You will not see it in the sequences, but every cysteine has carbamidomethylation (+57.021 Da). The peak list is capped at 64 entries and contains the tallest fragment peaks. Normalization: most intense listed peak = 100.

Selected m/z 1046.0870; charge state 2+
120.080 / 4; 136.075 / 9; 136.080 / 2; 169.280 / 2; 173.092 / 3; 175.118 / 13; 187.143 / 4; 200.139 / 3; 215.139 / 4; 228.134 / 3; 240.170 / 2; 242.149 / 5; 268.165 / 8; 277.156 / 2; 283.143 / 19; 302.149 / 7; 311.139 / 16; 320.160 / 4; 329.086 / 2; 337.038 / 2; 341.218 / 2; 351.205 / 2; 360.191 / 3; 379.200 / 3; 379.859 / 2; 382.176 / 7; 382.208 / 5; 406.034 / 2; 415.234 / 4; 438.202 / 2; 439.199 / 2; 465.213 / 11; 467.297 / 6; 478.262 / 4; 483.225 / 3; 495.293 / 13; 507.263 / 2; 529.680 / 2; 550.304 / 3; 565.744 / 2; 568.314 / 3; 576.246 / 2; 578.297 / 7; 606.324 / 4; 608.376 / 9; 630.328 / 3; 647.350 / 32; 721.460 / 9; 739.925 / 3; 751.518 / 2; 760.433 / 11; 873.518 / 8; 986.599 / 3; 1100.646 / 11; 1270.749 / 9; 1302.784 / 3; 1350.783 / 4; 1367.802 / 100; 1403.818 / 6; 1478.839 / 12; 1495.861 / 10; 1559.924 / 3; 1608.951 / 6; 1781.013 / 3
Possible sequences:
- YFATLQPGINIIIPFIDR, 99%
Formula: C101H155N23O25
Calculated mass: 2090.1564 Da
Matched intensity: 81%
Cleavages seen: 12 of 17
Neutral mass: 2090.159 Da
Residues the ladder does not order: Y1-F2, G8-I9, P14-D17
Labelled peaks:
- 1367.802: y12
- 647.350: y5
- 283.143: a2
- 311.139: b2
- 175.118: y1
- 495.293: int PGINI
- 1478.839: y13-NH3
- 1100.646: y9
- 760.433: y6
- 465.213: b4-H2O
- 1495.861: y13
- 1270.749: y11
- 608.376: int PGINII
- 136.075: Imm-Y
- 268.165: int PGI
- 873.518: y7
- 302.149: int FAT-H2O
- 382.176: b3
- 578.297: b5-H2O
- 1608.951: y14
- 242.149: int LQ
- 382.208: int PGIN
- 120.080: Imm-F
- 320.160: int FAT
- 215.139: int TL
- 187.143: int TL-CO
- 1350.783: y12-NH3
- 228.134: int IN
- 173.092: int AT
- 483.225: b4
- 986.599: y8
- 739.925: y13-NH3++
- 200.139: int IN-CO
- 630.328: y5-NH3
- 341.218: int INI

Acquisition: The sample was taken from Prevotella intermedia ATCC 25611 = DSM 20706. Sample details: strain: ATCC 25611; medium: brain-heart infusion and tryptic soy broth with hemin, vitamin K and cysteine; time: 24 h growth. enzyme=trypsin. Acquisition was done on Orbitrap Fusion Lumos.